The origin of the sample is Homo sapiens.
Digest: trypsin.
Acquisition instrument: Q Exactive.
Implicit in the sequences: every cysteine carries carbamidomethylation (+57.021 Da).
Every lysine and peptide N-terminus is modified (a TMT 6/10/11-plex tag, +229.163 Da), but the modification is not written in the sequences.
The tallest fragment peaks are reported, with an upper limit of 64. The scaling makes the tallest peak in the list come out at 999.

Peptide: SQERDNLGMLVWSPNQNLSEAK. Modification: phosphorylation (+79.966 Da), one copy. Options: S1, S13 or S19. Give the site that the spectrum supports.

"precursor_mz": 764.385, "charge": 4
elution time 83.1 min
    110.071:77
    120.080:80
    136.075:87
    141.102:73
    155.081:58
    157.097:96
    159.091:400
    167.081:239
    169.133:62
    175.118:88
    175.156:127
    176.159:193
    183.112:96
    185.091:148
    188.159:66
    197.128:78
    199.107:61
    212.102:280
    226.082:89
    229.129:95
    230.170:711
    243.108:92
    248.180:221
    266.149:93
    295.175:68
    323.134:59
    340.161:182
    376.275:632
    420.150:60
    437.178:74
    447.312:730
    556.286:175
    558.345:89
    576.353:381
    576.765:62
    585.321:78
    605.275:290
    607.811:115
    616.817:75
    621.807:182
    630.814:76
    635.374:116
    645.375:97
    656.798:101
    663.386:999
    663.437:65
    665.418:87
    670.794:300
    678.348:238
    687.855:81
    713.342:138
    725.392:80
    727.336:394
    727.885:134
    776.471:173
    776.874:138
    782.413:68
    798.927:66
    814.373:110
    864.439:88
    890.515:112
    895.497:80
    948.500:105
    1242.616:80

For b8^2 at 605.275, b9^2 at 670.794 and b10^2 at 727.336, S1 gives a match and placement on S13 gives none. The signal assigned to y4 at 663.386, b9^2 at 670.794 and b10^2 at 727.336 is compatible with S1 and not with S19. The site of modification is S1; the peptide is S(+79.97)QERDNLGMLVWSPNQNLSEAK.

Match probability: 99%
Assignments:
| m/z | ion |
|---|---|
| 663.386 | y4 |
| 447.312 | y2 |
| 230.170 | whole tag |
| 376.275 | y1 |
| 159.091 | W immonium |
| 727.336 | b10^2 |
| 576.353 | y3 |
| 670.794 | b9^2 |
| 605.275 | b8^2 |
| 212.102 | internal-PN |
| 167.081 | internal-SP-H2O |
| 678.348 | b10-H3PO4^2 |
| 621.807 | b9-H3PO4^2 |
| 340.161 | internal-PNQ |
| 556.286 | b3-H3PO4 |
| 776.471 | y5 |
| 185.091 | internal-SP |
| 776.874 | b11^2 |
| 727.885 | b11-H3PO4^2 |
| 890.515 | y6 |
| 645.375 | y4-H2O |
| 157.097 | internal-SP-CO |
| 243.108 | internal-NQ |
| 558.345 | y3-H2O |
| 864.439 | b13-H3PO4^2 |
| 1242.616 | b9-H3PO4 |
| 576.765 | b7^2 |